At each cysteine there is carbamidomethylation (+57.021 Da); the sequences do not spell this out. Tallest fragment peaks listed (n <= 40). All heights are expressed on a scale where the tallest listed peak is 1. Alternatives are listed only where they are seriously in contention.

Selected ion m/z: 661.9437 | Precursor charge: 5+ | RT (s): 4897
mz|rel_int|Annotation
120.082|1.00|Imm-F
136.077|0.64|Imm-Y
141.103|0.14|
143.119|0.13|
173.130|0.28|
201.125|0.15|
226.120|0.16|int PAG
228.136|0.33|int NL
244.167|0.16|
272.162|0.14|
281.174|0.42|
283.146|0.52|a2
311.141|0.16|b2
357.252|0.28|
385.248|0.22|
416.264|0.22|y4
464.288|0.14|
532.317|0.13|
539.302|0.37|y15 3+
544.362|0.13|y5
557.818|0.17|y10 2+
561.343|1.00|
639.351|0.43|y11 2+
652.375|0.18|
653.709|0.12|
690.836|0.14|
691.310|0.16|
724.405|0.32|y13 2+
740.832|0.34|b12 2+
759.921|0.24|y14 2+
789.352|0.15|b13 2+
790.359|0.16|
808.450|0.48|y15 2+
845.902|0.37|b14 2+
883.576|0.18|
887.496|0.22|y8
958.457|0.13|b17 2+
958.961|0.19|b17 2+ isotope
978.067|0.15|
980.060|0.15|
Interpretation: FYEEFDAHGREVPLPAGIYNLDDLKALGR
Match probability: 0.90
Other candidates: none in contention
Modified residues: none | Matched intensity: 60% | Bond coverage: 12 of 28 | Measured neutral mass: 3304.682 Da | Order not shown by the fragments: F1-Y2, E3-V12, N20-L21, D22-L24, A26-R29

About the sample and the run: This one is from Homo sapiens. Recorded for this sample: extract: whole proteome; method: triplex SILAC (light/medium/heavy), basic reversed-phase fractionation, Q Exactive; silac mix: light DMSO, medium lenalidomide 1 uM, heavy lenalidomide 10 uM; fraction: 18. Peptides were produced with trypsin as the protease. Ion dissociation was performed by HCD.